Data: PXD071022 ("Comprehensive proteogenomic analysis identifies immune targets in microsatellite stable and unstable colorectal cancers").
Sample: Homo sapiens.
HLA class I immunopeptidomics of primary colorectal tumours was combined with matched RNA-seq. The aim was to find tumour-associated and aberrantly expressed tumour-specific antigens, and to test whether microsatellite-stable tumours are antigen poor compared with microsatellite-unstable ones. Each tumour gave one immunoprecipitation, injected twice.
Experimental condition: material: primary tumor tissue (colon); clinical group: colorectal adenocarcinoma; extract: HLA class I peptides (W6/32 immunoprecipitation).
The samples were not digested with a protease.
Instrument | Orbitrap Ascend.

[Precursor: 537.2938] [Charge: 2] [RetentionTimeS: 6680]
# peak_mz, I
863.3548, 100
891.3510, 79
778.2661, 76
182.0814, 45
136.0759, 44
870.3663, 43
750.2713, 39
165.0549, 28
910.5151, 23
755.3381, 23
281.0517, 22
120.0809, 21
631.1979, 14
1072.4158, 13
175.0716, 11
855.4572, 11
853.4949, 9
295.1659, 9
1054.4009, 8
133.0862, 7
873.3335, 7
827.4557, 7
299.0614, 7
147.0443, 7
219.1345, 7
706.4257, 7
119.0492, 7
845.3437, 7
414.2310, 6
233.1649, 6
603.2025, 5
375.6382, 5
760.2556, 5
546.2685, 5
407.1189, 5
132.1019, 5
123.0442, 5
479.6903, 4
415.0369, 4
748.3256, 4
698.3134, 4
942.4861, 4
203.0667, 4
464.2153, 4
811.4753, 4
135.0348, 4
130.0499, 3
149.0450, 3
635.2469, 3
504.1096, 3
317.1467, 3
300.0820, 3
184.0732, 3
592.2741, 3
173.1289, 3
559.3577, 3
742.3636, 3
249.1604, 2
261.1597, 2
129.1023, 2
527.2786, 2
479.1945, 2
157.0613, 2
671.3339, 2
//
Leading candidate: YGFFRAISL (99%)
PTMs: none
Precursor mass error: +2.3 ppm
Bond coverage: 8 of 8
Organism: Homo sapiens
Measured neutral mass: 1072.573 Da
Fragment ions: 132.10: y1, 219.13: y2, 559.36: y5, 706.43: y6, 853.49: y7, 910.52: y8, 671.33: b5, 742.36: b6, 855.46: b7, 942.49: b8, 827.46: a7, 120.08: F immonium, 136.08: Y immonium